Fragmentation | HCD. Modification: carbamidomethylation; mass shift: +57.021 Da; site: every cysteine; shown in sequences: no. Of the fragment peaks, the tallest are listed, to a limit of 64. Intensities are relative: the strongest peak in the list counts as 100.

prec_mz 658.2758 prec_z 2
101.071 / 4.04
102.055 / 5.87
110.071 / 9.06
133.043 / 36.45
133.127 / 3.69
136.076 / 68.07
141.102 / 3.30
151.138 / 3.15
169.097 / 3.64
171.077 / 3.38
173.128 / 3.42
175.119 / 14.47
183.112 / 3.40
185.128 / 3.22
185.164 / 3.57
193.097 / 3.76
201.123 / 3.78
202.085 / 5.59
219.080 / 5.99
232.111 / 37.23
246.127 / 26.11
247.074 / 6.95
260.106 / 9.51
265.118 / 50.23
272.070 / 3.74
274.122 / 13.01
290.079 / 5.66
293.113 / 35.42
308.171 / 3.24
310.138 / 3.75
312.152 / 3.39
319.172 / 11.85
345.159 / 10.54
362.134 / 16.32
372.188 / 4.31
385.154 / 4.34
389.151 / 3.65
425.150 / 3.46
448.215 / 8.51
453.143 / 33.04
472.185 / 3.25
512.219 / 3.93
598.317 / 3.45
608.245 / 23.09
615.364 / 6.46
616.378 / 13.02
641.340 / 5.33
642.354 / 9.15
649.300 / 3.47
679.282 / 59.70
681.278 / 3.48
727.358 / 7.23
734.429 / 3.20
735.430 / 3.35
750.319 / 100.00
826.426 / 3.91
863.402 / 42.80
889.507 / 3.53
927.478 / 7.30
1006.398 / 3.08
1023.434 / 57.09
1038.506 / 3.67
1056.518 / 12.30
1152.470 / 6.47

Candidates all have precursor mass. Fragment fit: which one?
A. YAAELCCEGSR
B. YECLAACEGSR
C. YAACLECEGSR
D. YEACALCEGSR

YECLAACEGSR, choice B. The number of matched b and y ions is 5 for A, 12 for B, 5 for C and 8 for D.

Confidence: 99%
Fragment ions:
102.055 → Imm-E
133.043 → Imm-C(cam)
136.076 → Imm-Y
175.119 → y1
185.128 → internal LA
246.127 → internal CL-CO
265.118 → a2
272.070 → internal EC-H2O
274.122 → internal CL
290.079 → internal EC
293.113 → b2
319.172 → y3
345.159 → internal CLA
425.150 → a3
448.215 → y4
453.143 → b3
512.219 → y9^2
608.245 → y5
679.282 → y6
750.319 → y7
863.402 → y8
1006.398 → y9-NH3
1023.434 → y9
1152.470 → y10